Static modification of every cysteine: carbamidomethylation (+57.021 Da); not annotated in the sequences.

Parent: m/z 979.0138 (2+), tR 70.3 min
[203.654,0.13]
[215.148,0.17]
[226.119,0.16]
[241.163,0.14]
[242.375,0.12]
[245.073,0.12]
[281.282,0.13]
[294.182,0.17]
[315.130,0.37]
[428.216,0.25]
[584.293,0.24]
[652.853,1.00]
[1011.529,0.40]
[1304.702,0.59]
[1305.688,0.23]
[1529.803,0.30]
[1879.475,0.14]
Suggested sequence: ANELPQPPVPEPANAGK[Lactyl]R 35%
Observed mass: 1956.013 Da
Labelled peaks:
m/z 1011.53: y9
m/z 1304.70: y12
m/z 652.85: y12 2+
m/z 1529.80: y14
m/z 315.13: b3
m/z 428.22: b4
m/z 226.12: internal PQ
m/z 294.18: internal PPV

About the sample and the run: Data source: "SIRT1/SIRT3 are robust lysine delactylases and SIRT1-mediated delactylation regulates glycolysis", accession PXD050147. The sample originates from Homo sapiens. Conditions of this sample: strain: HepG2; material: cells; health: hepatoblastoma; genotype: SIRT1 knockout; extract: lysine lactylation peptide enrichment (pan anti-Kla). Digested with trypsin. MS/MS on Q Exactive HF, fragmentation by HCD.